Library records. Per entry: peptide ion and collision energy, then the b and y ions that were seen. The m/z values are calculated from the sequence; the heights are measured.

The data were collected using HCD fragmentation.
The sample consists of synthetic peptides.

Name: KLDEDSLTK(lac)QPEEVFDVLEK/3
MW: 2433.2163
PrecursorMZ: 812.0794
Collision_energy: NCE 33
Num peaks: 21
147.113 134 y1
276.155 145 y2
302.171 115 y5 2+
357.213 84 b3
389.239 157 y3
486.256 66 b4
488.308 210 y4
551.785 47 b9 2+
601.283 118 b5
602.808 261 y10 2+
603.335 168 y5
688.315 85 b6
750.403 396 y6
801.399 372 b7
849.472 245 y7
902.447 501 b8
978.514 304 y8
1102.563 259 b9
1107.557 180 y9
1204.610 999 y10
1230.621 275 b10

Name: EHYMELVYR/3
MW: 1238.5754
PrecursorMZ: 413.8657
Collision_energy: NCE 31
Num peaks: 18
134.058 12 b2 2+
175.119 407 y1
219.129 119 y3 2+
267.109 468 b2
338.182 980 y2
340.192 53 y5 2+
345.631 10 b5 2+
402.173 3 b6 2+
430.172 525 b3
437.251 999 y3
451.707 17 b7 2+
550.335 350 y4
555.774 6 y8 2+
561.213 132 b4
679.377 63 y5
690.255 300 b5
803.339 143 b6
973.481 13 y7

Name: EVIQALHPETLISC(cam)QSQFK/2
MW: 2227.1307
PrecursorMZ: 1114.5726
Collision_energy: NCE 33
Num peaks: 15
147.113 153 y1
229.118 292 b2
294.181 189 y2
509.272 194 y4
541.298 630 b5
616.338 226 b11 2+
654.382 244 b6
787.885 111 y13 2+
791.441 435 b7
797.361 143 y6
884.393 375 y7
997.477 245 y8
1344.752 163 b12
1437.704 999 y12
1574.763 165 y13

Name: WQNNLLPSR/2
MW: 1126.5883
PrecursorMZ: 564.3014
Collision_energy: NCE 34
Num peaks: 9
175.119 387 y1
262.151 51 y2
315.145 144 b2
359.204 800 y3
472.288 370 y4
585.372 180 y5
699.415 258 y6
813.458 999 y7
941.516 218 y8

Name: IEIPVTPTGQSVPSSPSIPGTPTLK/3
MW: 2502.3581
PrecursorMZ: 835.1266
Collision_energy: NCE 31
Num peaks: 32
147.113 265 y1
243.134 972 b2
260.197 15 y2
356.218 273 b3
361.245 79 y3
453.271 36 b4
458.297 193 y4
505.798 31 y10 2+
552.339 25 b5
559.345 120 y5
616.366 104 y6
641.356 171 y13 2+
653.387 186 b6
690.890 28 y14 2+
713.419 999 y7
750.440 41 b7
826.946 8 y17 2+
908.509 8 b9
913.535 6 y9
925.997 15 y19 2+
1010.588 221 y10
1074.581 36 y22 2+
1097.620 210 y11
1123.599 49 b11
1184.652 84 y12
1195.644 6 y24 2+
1222.668 38 b12
1281.705 538 y13
1380.773 28 y14
1467.805 21 y15
1595.864 34 y16
1790.953 20 b18

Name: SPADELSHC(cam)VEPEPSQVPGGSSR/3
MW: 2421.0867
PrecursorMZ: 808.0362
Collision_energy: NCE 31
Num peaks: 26
175.119 340 y1
185.092 238 b2
256.129 117 b3
262.151 535 y2
280.643 297 y6 2+
349.183 20 y3
371.156 109 b4
406.204 32 y4
463.226 44 y5
486.249 387 y10 2+
499.206 75 b9 2+
500.199 194 b5
560.279 999 y6
599.297 278 y12 2+
659.347 160 y7
700.315 169 b7
713.352 61 y14 2+
787.406 444 y8
837.374 89 b8
874.438 164 y9
971.490 411 y10
997.404 122 b9
1197.586 49 y12
1225.515 230 b11
1451.611 137 b13
1862.823 37 b17